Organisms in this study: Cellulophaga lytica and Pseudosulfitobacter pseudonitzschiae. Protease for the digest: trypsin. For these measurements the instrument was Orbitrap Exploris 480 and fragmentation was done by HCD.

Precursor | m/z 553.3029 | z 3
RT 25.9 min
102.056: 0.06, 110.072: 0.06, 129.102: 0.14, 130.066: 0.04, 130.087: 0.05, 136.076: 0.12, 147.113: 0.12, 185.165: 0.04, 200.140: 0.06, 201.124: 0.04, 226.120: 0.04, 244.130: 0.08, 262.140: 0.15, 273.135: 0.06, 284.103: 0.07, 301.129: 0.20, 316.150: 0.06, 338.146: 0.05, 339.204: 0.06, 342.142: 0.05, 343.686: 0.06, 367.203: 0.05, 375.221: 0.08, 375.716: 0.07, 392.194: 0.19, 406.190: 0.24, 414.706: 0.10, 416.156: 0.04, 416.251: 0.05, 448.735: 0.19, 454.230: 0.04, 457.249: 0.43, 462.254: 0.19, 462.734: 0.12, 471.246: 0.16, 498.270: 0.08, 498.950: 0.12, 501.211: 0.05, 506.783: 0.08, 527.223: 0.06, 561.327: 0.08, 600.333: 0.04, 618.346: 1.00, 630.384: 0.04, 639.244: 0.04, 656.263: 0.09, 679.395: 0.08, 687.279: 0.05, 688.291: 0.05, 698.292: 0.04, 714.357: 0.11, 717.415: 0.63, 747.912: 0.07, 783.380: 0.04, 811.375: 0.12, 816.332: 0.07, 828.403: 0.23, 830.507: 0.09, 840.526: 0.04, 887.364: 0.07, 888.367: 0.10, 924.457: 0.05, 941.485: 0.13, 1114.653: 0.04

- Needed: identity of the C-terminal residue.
  Lysine (K).

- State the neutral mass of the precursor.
  Computed: 1656.887 Da. Method: (m/z − 1.00728) × 3.

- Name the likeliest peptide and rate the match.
  YHDKGLNIVGVSLDK
Match confidence: high, 99%

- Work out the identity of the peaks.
  y6 618.35, y7 717.42, b7-NH3^2 406.19, b7 828.40, b2 301.13, y4 462.25, b8^2 471.25, y2 262.14, y1-H2O 129.10, b8 941.49, immonium Y 136.08, y14^3 498.95, b7-NH3 811.38, b8-NH3^2 462.73, y1 147.11, b6 714.36, b7^2 414.71, y8 830.51, y13^2 679.40, y5 561.33, y3 375.22, y2-H2O 244.13, y14^2 747.91, b4-NH3 527.22, internal-SLD 316.15, a2 273.14, immonium H 110.07, y1-NH3 130.09, b8-NH3 924.46, b3 416.16, internal-SL 201.12, y11 1114.65, y6-H2O 600.33
Another precursor seems to contribute: AHEYWEAIEANHEG (3+, m/z 552.58): b3 338.15, y3 342.14, b4 501.21, y6 656.26, b6 816.33, b7 887.36